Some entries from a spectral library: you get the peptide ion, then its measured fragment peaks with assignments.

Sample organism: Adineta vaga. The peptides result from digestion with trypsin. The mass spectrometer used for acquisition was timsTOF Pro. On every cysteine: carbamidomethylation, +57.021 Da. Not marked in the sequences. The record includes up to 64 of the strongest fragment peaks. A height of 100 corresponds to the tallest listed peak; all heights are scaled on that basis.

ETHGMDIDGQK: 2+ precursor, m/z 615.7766
306.118=3
315.172=2 y3-NH3
332.192=11 y3
350.144=3 b3-H2O
351.153=2
368.159=7 b3
407.171=3 b4-H2O
441.153=3 int. HGMD
447.223=7 y4
492.721=8
503.250=3
542.253=2 y10-H2O 2+
551.272=2
554.234=2
556.215=3 b5
556.232=2
556.753=2
560.308=7 y5
581.211=2
582.265=2
584.763=2
597.768=2
617.851=3
642.314=2
653.233=11 b6-H2O
669.262=6
671.245=11 b6
675.329=9 y6
690.287=2
710.307=2
730.318=3
765.322=3
770.315=2
784.331=9 b7
806.376=9 y7
845.374=3 y8-H2O
846.359=2 y8-NH3
854.340=6
860.448=2
863.391=41 y8
868.417=3
874.408=2
881.346=5 b8-H2O
899.360=9 b8
928.380=2 a9
933.424=2
938.373=3 b9-H2O
956.383=7 b9
988.454=3
1000.454=63 y9
1025.444=2
1066.435=2 b10-H2O
1084.448=3 b10
1097.473=2
1101.497=17 y10
1151.485=9
1171.479=2
1195.500=9
1212.533=65
1230.548=100 precursor
1233.598=4
4258.274=3
4931.098=4
5000.000=5
Conf.: 99%